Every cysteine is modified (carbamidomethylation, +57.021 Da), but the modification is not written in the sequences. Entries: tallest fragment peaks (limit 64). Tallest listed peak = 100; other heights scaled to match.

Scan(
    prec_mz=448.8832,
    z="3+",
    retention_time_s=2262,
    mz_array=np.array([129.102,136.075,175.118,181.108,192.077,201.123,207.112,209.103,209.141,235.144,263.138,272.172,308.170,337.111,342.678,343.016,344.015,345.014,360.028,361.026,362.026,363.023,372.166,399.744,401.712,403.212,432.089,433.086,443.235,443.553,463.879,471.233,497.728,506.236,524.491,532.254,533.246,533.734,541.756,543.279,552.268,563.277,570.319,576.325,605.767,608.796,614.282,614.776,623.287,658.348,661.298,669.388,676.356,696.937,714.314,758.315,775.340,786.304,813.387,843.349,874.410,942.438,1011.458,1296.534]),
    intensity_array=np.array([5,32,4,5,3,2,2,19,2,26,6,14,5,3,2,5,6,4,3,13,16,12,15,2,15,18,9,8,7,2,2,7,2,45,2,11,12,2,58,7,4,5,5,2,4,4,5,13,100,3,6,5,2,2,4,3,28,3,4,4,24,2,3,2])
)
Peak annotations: 175.12 y1 | 272.17 y2 | 403.21 y3 | 532.25 y4 | 661.30 y5 | 775.34 y6 | 874.41 y7 | 1011.46 y8 | 506.24 y8^2 | 541.76 y9^2 | 623.29 y10^2 | 263.14 b2 | 471.23 b4 | 342.68 b6^2 | 813.39 b7 | 942.44 b8 | 758.32 y6-NH3 | 497.73 y8-NH3^2 | 533.25 y9-NH3^2 | 614.28 y10-H2O^2 | 614.78 y10-NH3^2 | 235.14 a2 | 181.11 int AH-CO | 209.10 int AH | 308.17 int AHV | 372.17 int YAH | 136.08 Y immonium
Putative IDs: {"VYAHVNEEMPR": "confident"}
Elemental formula: C58H89N17O18S | Bonds covered: 10 of 10 | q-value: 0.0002 | From protein: Casein kinase II subunit alpha (cka1, P40231) | Position in protein: 15-25 | Neutral mass: 1343.628 Da | Residues whose order the peaks leave open: none

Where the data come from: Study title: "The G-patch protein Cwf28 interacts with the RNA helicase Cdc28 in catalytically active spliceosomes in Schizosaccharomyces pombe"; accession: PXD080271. The sample material stems from Schizosaccharomyces pombe. Conditions of this sample: strain: h- cwf28-TAP::KanMX4; genotype: Cwf28 C-terminally TAP-tagged; material: tandem affinity purification eluate from cells; treatment: bait: Cwf28-TAP; medium: YE + 5S, 32 °C; extract: tandem affinity purification, tryptic digest. Protein cleavage by trypsin. For these measurements the instrument was LTQ Orbitrap Elite and fragmentation was done by HCD.